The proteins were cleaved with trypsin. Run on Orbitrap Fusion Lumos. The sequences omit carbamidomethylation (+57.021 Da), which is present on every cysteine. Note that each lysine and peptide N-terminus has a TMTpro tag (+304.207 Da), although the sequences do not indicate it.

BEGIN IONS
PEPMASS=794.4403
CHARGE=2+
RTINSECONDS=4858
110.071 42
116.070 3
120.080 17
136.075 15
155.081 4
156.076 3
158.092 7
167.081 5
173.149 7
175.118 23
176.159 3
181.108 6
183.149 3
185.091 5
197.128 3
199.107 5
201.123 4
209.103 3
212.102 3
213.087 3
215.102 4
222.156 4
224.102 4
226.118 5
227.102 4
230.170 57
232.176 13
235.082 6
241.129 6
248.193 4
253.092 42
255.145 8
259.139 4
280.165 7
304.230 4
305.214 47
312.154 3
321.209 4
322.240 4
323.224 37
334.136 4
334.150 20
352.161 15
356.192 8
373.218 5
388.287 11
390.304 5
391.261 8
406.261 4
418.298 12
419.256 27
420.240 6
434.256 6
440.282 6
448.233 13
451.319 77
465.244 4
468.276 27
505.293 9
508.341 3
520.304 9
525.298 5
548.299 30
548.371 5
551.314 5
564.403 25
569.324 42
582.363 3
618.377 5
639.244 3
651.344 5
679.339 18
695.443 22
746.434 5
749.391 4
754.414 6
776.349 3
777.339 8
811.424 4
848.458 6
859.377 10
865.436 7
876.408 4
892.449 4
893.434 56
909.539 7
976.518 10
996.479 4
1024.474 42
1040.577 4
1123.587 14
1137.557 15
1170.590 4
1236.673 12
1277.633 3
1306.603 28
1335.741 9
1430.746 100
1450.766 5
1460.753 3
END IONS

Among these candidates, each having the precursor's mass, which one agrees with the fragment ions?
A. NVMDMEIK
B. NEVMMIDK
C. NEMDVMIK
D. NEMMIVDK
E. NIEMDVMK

Candidate C: NEMDVMIK. The matched b and y ions number 5 for A, 5 for B, 11 for C, 7 for D and 4 for E.

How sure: high, 99%
Annotation: 451.319 y1+, 564.403 y2+, 695.443 y3+, 909.539 y5+, 1040.577 y6+, 419.256 b1+, 548.299 b2+, 679.339 b3+, 893.434 b5+, 1024.474 b6+, 1137.557 b7+, 776.349 b4-H2O+, 777.339 b4-NH3+, 876.408 b5-NH3+, 391.261 a1+, 520.304 a2+, 651.344 a3+, 865.436 a5+, 996.479 a6+, 305.214 tag ion